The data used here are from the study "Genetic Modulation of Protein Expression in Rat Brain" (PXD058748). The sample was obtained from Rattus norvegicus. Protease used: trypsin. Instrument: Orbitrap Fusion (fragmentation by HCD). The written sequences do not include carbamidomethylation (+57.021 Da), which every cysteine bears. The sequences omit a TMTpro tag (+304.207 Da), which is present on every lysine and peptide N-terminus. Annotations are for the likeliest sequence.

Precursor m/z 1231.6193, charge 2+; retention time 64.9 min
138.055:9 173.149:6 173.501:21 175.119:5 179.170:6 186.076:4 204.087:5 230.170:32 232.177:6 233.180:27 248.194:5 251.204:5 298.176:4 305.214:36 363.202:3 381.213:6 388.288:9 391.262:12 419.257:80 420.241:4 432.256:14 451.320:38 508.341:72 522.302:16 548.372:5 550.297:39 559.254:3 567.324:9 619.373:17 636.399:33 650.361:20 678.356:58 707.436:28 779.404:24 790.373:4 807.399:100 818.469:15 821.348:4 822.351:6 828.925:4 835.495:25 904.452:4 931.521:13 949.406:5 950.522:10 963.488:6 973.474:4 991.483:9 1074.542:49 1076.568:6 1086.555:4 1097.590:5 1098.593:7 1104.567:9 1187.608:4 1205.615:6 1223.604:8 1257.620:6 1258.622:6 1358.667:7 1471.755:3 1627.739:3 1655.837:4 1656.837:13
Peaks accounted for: 298.176 -> int. PSL, 305.214 -> tag ion, 391.262 -> a1, 419.257 -> b1, 451.320 -> y1, 508.341 -> y2, 522.302 -> a2, 550.297 -> b2, 559.254 -> int. PSLTC, 619.373 -> y3-NH3, 636.399 -> y3, 650.361 -> a3, 678.356 -> b3, 707.436 -> y4, 779.404 -> a4, 790.373 -> b4-NH3, 807.399 -> b4, 818.469 -> y5-NH3, 835.495 -> y5, 904.452 -> b5, 950.522 -> y6, 963.488 -> a6, 973.474 -> b6-H2O, 991.483 -> b6, 1076.568 -> a7, 1086.555 -> b7-H2O, 1097.590 -> y7, 1098.593 -> y7 M+1, 1104.567 -> b7, 1187.608 -> b8-H2O, 1205.615 -> b8, 1257.620 -> y8, 1258.622 -> y8 M+1, 1358.667 -> y9, 1471.755 -> y10, 1627.739 -> b11, 1655.837 -> y12
Best match: NMQEPSLTCFDQAQGK
Confidence in the match: confident
Monoisotopic mass: 2461.2227 Da
Cleavages seen: 15 of 15
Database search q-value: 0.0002
Protein match: Regulator of G-protein signaling 8 (Rgs8, P49804)
Organism: Rattus norvegicus